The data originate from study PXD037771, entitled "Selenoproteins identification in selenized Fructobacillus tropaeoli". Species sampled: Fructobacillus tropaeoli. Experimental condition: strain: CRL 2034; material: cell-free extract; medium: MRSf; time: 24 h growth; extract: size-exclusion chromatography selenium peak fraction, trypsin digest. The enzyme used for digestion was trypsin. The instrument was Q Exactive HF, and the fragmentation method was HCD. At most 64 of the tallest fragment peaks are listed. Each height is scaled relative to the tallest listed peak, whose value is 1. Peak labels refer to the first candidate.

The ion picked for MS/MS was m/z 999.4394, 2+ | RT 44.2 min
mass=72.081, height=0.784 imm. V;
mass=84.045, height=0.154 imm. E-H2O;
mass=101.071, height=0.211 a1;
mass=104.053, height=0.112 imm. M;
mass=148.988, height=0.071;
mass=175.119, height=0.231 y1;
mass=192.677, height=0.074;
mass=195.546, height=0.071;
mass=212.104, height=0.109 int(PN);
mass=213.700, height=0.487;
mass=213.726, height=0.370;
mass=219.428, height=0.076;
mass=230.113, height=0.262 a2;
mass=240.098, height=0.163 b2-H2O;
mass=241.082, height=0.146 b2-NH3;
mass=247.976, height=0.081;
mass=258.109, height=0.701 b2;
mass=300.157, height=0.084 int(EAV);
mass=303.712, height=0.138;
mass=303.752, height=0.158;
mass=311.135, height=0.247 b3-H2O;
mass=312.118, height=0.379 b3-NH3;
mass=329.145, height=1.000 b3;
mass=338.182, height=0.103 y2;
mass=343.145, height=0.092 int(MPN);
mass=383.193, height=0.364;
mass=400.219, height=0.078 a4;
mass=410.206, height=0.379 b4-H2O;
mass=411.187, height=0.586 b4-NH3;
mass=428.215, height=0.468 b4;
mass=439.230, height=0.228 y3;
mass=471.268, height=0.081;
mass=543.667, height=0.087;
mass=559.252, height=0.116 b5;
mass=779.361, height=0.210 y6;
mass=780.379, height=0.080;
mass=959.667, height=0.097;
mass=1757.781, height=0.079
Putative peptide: QEAVMTQGDQMPNETYR (0.99)
Mods: none; Molecular formula: C81H128N24O31S2; Calculated mass: 1996.8619 Da; Matched intensity: 75%; Bonds covered: 8 of 16; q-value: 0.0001; Protein: Transcription termination/antitermination protein NusA (nusA, A0ABM9MMN9); Residues: 160-176; Residues the ladder does not order: Q1-E2, T6-M11, P12-E14